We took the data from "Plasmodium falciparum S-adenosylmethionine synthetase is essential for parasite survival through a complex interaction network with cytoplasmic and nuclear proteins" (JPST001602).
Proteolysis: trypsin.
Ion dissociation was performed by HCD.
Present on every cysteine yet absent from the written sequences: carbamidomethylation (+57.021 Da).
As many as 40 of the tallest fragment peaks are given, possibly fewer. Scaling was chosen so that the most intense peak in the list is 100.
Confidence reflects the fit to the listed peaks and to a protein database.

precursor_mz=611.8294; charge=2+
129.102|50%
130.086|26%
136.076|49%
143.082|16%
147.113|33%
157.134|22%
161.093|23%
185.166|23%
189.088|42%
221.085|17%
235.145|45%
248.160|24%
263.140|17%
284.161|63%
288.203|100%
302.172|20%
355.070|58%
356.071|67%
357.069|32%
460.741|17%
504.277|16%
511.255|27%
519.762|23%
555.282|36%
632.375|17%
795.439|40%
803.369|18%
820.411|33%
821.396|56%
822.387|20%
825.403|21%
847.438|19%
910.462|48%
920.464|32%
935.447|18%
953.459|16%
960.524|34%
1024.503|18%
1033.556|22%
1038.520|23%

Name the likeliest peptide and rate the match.
IAQDYKTDLR (confidence 99%)

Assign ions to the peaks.
288.203 -> y2; 504.277 -> y4; 632.375 -> y5; 795.439 -> y6; 910.462 -> y7; 1038.520 -> y8; 519.762 -> y8(2+); 555.282 -> y9(2+); 820.411 -> b7; 935.447 -> b8; 511.255 -> y8-NH3(2+); 157.134 -> a2; 136.076 -> imm. Y

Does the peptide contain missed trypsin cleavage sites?
1 found, after K6.

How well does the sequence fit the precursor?
The calculated value is m/z 611.8250, and the resulting error is +7.3 ppm.